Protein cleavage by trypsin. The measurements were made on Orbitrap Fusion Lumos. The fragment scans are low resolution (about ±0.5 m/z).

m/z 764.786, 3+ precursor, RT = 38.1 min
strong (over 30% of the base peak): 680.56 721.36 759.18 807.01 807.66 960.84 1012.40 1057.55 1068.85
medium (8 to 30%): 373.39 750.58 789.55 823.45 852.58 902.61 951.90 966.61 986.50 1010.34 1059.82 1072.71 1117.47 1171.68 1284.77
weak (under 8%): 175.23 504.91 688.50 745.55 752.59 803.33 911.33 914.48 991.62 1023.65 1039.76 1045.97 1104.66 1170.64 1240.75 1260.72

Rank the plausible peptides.
RLPVVDGDRLVGILTVTDVVR - very strong

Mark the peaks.
175.23 = y1 | 373.39 = y3 | 504.91 = b9++ | 680.56 = b6 | 688.50 = y6 | 721.36 = y13++ | 752.59 = b14++ | 759.18 = p-H2O+++ | 789.55 = y7 | 803.33 = b15++ | 807.01 = y15++ | 852.58 = b8 | 902.61 = y8 | 951.90 = b18-H2O++ | 960.84 = b18++ | 991.62 = b9-NH3 | 1010.34 = b19++ | 1012.40 = y19++ | 1059.82 = b20++ or y20-H2O++ | 1068.85 = y20++ | 1072.71 = y10 | 1104.66 = b10-NH3 | 1171.68 = y11 | 1260.72 = b12-NH3 | 1284.77 = y12

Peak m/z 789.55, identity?
Identity of m/z 789.55: y7 - the last 7 residues (TVTDVVR), charge 1+.

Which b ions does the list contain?
b6, b8, b9, b14, b15, b18 and b19.